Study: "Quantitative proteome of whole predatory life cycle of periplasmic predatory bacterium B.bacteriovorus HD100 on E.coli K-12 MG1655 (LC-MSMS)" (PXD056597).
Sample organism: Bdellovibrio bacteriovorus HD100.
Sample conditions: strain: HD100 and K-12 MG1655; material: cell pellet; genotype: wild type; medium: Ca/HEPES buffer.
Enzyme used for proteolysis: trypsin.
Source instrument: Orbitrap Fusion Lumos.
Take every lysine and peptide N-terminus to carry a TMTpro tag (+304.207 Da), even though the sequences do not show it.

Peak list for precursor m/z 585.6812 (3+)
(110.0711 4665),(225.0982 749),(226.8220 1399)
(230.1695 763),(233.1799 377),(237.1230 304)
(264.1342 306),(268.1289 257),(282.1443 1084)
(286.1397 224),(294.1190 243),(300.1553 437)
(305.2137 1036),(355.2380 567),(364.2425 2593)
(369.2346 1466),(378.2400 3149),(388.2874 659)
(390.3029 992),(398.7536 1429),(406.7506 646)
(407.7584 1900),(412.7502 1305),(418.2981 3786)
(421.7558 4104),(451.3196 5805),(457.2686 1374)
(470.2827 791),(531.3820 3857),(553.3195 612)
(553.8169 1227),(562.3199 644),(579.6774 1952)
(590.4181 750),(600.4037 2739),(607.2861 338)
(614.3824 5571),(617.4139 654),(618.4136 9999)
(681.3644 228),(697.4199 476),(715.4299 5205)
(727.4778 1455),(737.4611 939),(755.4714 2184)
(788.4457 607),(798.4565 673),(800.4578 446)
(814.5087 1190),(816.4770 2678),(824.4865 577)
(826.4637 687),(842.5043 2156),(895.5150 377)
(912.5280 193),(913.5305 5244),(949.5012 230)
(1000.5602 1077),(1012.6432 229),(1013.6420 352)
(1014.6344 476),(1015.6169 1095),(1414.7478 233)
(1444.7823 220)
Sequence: LLSHSPTTYK [0.99]
Modifications: only the fixed ones; Chemical formula: C68[13C]14H133N15[15N]4O22; Mass error: -0.3 ppm; Bonds covered: 9 of 9; Source protein: Xanthine dehydrogenase, C-terminal subunit (xdhB, Q6MJY2); Location: 688-697; Organism: Bdellovibrio bacteriovorus; Observed mass: 1754.022 Da
Fragment assignments:
(110.0711 4665) imm. H,(225.0982 749) int SH,(226.8220 1399) unassigned
(230.1695 763) unassigned,(233.1799 377) unassigned,(237.1230 304) unassigned
(264.1342 306) unassigned,(268.1289 257) int SPT-H2O,(282.1443 1084) int PTT-H2O
(286.1397 224) int SPT,(294.1190 243) unassigned,(300.1553 437) int PTT
(305.2137 1036) whole tag,(355.2380 567) unassigned,(364.2425 2593) unassigned
(369.2346 1466) b4-H2O++,(378.2400 3149) b4++,(388.2874 659) unassigned
(390.3029 992) a1,(398.7536 1429) unassigned,(406.7506 646) unassigned
(407.7584 1900) unassigned,(412.7502 1305) b5-H2O++,(418.2981 3786) b1
(421.7558 4104) b5++,(451.3196 5805) y1,(457.2686 1374) y5++
(470.2827 791) b6++,(531.3820 3857) b2,(553.3195 612) unassigned
(553.8169 1227) unassigned,(562.3199 644) b8-H2O++,(579.6774 1952) p-H2O+++
(590.4181 750) a3,(600.4037 2739) b3-H2O,(607.2861 338) unassigned
(614.3824 5571) y2,(617.4139 654) unassigned,(618.4136 9999) b3
(681.3644 228) unassigned,(697.4199 476) y3-H2O,(715.4299 5205) y3
(727.4778 1455) a4,(737.4611 939) b4-H2O,(755.4714 2184) b4
(788.4457 607) unassigned,(798.4565 673) unassigned,(800.4578 446) unassigned
(814.5087 1190) a5,(816.4770 2678) y4,(824.4865 577) b5-H2O
(826.4637 687) unassigned,(842.5043 2156) b5,(895.5150 377) y5-H2O
(912.5280 193) unassigned,(913.5305 5244) y5,(949.5012 230) unassigned
(1000.5602 1077) y6,(1012.6432 229) unassigned,(1013.6420 352) unassigned
(1014.6344 476) unassigned,(1015.6169 1095) unassigned,(1414.7478 233) unassigned
(1444.7823 220) unassigned